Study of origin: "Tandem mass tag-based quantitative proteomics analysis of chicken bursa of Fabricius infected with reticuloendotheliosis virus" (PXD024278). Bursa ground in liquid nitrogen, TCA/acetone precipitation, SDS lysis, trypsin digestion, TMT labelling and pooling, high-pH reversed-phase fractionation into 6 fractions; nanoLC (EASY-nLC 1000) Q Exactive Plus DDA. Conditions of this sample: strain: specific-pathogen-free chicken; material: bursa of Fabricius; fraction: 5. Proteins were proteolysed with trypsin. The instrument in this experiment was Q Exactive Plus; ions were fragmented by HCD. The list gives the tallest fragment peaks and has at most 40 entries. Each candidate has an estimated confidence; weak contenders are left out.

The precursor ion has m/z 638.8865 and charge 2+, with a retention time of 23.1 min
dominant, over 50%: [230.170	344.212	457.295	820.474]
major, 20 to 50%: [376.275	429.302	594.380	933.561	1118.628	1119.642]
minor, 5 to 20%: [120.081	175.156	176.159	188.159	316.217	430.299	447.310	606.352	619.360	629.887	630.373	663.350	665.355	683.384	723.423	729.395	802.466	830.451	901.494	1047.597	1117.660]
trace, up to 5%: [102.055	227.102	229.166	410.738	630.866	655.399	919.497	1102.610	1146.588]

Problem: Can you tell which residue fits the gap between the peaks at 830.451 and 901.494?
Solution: Here the gap is 71.043, a match for alanine (A) with its residue mass of 71.037.

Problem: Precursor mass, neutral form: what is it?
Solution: The neutral mass is 1275.758 Da, from (m/z − 1.00728) × 2.

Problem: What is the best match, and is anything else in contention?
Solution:
1) [TMT6plex]-NLPEFAK[TMT6plex] (0.99)

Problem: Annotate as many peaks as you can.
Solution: 820.47 is y5, 344.21 is b1, 230.17 is intact tag, 457.30 is b2, 376.28 is y1, 429.30 is a2, 933.56 is y6, 594.38 is y3, 447.31 is y2, 683.38 is b4, 120.08 is F immonium, 630.37 is precursor-NH3²⁺, 316.22 is a1, 830.45 is b5, 901.49 is b6, 723.42 is y4, 629.89 is precursor-H2O²⁺, 802.47 is y5-H2O, 227.10 is PE internal, 655.40 is a4, 102.06 is E immonium, 410.74 is y5²⁺

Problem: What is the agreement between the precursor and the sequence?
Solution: Computed m/z 638.8869, giving -0.6 ppm error.

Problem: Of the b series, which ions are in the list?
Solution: b1, b2, b4, b5 and b6.

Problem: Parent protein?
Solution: Negative elongation factor complex member C/D (NELFCD, Q5ZIQ8), residues 216 to 222.